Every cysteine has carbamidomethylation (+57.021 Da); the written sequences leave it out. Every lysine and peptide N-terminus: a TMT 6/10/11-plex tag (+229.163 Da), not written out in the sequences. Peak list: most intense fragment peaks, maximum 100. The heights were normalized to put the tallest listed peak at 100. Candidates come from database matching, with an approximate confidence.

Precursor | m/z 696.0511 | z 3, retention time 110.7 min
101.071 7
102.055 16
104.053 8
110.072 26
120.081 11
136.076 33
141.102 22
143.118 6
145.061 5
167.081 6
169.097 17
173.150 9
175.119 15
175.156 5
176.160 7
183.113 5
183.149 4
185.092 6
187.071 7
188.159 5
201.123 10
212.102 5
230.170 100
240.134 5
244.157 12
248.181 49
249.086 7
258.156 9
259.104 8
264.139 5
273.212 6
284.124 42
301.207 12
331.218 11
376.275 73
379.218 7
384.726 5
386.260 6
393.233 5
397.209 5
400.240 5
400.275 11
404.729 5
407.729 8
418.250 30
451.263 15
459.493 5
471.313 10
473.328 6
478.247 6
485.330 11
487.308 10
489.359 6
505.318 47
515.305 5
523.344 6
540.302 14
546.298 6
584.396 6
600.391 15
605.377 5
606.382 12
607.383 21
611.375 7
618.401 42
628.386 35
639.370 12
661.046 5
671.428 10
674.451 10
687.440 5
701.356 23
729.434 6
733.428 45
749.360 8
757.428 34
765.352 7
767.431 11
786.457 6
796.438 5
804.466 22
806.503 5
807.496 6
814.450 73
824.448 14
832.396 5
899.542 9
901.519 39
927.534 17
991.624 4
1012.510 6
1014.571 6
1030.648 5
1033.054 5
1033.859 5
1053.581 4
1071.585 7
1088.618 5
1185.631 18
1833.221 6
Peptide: TSPIEGLSGNPADLEK (99%)
Formula: C85[13C]8H154N20[15N]2O31; Theoretical neutral mass: 2085.1359 Da; Backbone bonds with an ion: 15 of 15; Source protein: Plasma membrane calcium-transporting ATPase 4 (Atp2b4, Q6Q477); Measured neutral mass: 2085.131 Da
Interpreted peaks:
102.055: Imm-E
141.102: int(PA-CO)
145.061: int(SG)
167.081: int(SP-H2O)
169.097: int(PA)
183.113: int(LS-H2O)
185.092: int(SP)
187.071: int(EG)
201.123: int(LS)
212.102: int(NP)
230.170: tag ion
244.157: y2-H2O^2+
259.104: int(SGN)
284.124: int(PAD)
331.218: b1
376.275: y1
397.209: int(PIEG)
400.240: b2-H2O
418.250: b2
451.263: y6^2+
487.308: a3
505.318: y2
515.305: b3
600.391: y3-H2O
618.401: y3
628.386: b4
729.434: a5
733.428: y4
757.428: b5
786.457: y5-H2O
796.438: b6-H2O
804.466: y5
814.450: b6
899.542: a7
901.519: y6
927.534: b7
1014.571: b8
1053.581: b9-H2O
1071.585: b9
1185.631: b10

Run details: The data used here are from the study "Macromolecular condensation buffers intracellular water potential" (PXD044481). The sample derives from Mus musculus. Recorded for this sample: material: primary lung fibroblasts; tmt channels: control, hypoosmotic, hyperosmotic, low temperature, high temperature (duplicates) mixed in one run. Cleaved with trypsin. Instrument = Q Exactive; fragmentation = HCD.